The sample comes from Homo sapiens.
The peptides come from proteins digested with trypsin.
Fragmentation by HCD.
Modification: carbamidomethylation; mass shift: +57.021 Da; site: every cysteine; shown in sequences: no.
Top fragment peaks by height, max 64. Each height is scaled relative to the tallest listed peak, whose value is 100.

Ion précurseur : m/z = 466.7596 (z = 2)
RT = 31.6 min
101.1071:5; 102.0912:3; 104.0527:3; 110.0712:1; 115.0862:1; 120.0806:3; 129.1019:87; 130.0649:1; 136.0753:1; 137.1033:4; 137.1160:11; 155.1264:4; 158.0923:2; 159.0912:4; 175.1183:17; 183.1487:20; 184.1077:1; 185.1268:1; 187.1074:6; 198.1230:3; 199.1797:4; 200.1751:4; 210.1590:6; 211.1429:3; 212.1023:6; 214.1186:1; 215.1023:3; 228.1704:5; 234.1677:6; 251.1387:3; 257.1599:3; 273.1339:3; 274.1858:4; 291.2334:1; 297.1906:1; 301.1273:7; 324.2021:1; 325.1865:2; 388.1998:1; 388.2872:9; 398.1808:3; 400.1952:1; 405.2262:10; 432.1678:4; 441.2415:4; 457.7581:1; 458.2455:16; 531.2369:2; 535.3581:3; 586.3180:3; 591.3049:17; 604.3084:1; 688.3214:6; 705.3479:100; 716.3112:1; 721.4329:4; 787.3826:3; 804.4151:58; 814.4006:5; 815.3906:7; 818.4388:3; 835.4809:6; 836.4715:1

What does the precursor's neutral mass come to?
It is 931.505 Da, since (m/z − 1.00728) × 2 gives that value.

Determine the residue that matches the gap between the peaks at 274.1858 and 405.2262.
Here the gap is 131.0404, a match for methionine (M) with its residue mass of 131.0405.

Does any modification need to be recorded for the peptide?
No.

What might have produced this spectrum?
KVNWMVR
P(correct): 0.99

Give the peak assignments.
101.1071 (a1+); 104.0527 (Imm-M); 158.0923 (y1-NH3+); 159.0912 (Imm-W); 175.1183 (y1+); 200.1751 (a2+); 210.1590 (b2-H2O+); 211.1429 (b2-NH3+); 214.1186 (internal VN); 228.1704 (b2+); 257.1599 (y2-NH3+); 273.1339 (internal NW-CO); 274.1858 (y2+); 301.1273 (internal NW); 324.2021 (b3-H2O+); 325.1865 (b3-NH3+); 388.1998 (y3-NH3+); 400.1952 (internal VNW); 405.2262 (y3+); 432.1678 (internal NWM); 457.7581 (parent-H2O++); 458.2455 (parent-NH3++); 531.2369 (internal VNWM); 591.3049 (y4+); 688.3214 (y5-NH3+); 705.3479 (y5+); 787.3826 (y6-NH3+); 804.4151 (y6+)